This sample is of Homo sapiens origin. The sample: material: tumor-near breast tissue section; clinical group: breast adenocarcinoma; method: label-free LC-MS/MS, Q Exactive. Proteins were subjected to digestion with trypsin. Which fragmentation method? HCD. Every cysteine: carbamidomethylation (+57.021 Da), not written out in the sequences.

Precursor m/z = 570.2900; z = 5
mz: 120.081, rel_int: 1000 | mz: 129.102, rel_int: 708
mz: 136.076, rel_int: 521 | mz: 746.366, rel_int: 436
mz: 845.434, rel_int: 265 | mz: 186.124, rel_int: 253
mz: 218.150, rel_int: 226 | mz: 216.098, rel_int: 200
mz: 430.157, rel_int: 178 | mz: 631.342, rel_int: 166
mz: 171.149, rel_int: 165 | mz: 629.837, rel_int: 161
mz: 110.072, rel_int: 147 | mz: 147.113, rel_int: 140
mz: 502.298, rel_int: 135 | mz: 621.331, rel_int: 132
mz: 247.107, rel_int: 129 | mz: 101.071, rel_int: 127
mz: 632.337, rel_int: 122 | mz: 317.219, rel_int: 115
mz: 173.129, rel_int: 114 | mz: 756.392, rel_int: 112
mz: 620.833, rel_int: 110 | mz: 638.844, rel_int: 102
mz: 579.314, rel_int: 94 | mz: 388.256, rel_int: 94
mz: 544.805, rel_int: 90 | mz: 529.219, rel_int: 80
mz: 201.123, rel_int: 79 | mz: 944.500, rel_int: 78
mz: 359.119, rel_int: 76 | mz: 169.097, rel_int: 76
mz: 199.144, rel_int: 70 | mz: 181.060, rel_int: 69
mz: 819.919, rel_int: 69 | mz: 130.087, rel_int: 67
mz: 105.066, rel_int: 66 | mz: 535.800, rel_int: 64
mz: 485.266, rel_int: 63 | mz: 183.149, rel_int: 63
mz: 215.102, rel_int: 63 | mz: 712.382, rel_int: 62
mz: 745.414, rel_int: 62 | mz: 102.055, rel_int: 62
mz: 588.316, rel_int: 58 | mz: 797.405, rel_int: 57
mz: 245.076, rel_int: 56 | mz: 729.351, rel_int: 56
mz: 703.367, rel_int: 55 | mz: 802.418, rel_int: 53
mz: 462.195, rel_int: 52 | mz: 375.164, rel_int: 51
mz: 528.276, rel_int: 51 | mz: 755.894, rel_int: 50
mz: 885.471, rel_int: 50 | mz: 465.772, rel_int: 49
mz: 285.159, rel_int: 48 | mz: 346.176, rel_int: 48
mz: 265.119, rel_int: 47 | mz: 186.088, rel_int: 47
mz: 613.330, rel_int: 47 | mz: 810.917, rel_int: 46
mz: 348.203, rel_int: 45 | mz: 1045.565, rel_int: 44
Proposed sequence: GKPIHHFLGTSTFSQYTVVDENAVAK via the M+1 peak
Est. probability: 55%
Alternative assignments: GKPIHHFLGTSTFSQ[Deamidated]YTVVDENAVAK (prob. 35%)
The 1 Da shift has two readings: isotope or deamidation.
Source protein: All-trans-retinol dehydrogenase [NAD(+)] ADH1B (ADH1B, P00325); Position in protein: 135-160; Neutral mass: 2846.414 Da (M+1 peak)
Explained peaks, taking the likeliest candidate:
- Imm-Q, 101.07
- Imm-E, 102.06
- Imm-H, 110.07
- Imm-F, 120.08
- y1-H2O+, 129.10
- y1-NH3+, 130.09
- Imm-Y, 136.08
- y1+, 147.11
- b2-NH3+, 169.10
- int(VV-CO), 171.15
- int(NA), 186.09
- b2+, 186.12
- int(VV), 199.14
- y2-NH3+, 201.12
- int(VD), 215.10
- int(SQ), 216.10
- y2+, 218.15
- int(DE), 245.08
- int(YT-H2O), 247.11
- int(YT), 265.12
- y3+, 317.22
- int(PIH), 348.20
- int(DEN), 359.12
- y4+, 388.26
- int(DENA), 430.16
- b8++, 465.77
- y5+, 502.30
- b10-H2O++, 535.80
- b10++, 544.81
- b11-H2O++, 579.31
- b11++, 588.32
- y6-H2O+, 613.33
- b12-H2O++, 629.84
- y6+, 631.34
- b12++, 638.84
- b13-H2O++, 703.37
- b13++, 712.38
- int(PIHHFL), 745.41
- y7+, 746.37
- b14++, 755.89
- b14++ 13C, 756.39
- b15-H2O++, 810.92
- b15++, 819.92
- y8+, 845.43
- y9+, 944.50